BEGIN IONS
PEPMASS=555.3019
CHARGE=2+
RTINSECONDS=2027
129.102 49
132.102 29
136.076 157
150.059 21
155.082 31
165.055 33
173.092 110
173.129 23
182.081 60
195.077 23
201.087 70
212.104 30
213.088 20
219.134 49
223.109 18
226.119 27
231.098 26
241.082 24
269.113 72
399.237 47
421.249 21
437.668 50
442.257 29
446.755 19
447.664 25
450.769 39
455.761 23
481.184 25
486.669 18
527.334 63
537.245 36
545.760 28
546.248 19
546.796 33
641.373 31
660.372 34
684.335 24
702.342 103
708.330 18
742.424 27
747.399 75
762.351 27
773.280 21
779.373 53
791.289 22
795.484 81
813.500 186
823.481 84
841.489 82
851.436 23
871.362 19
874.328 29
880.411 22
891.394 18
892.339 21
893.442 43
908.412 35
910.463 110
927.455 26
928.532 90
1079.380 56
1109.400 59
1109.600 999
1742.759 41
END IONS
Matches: {"RELKNTVSY": "99%"}
Theoretical neutral mass: 1108.5877 Da
Precursor error: +1.4 ppm
Explained intensity: 52%
Bonds covered: 6 of 8
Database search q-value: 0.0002
From protein: NF-kappa-B inhibitor zeta (NFKBIZ, Q9BYH8)
Protein positions: 153-161
Protein's organism: Homo sapiens
Marked peaks:
136.076  immonium Y
182.081  y1
269.113  y2
399.237  b3
421.249  b7²⁺
455.761  b8-H2O²⁺
527.334  b4
546.796  precursor-NH3²⁺
641.373  b5
742.424  b6
813.500  a7
823.481  b7-H2O
841.489  b7
928.532  b8
1109.600  precursor
Probable co-eluting peptide: AEYSTKNNAL [z=2] - y1 132.102, b2 201.087, y6 660.372, y7 747.399, b8 908.412, y8 910.463

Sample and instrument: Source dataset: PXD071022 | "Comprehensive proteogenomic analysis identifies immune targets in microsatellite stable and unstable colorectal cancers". Sample source (organism): Homo sapiens. Sample conditions: material: primary tumor tissue (sigmoid colon); clinical group: colon adenocarcinoma; extract: HLA class I peptides (W6/32 immunoprecipitation). Protease treatment was omitted before the peptides were measured. Instrument for these spectra: Orbitrap Ascend.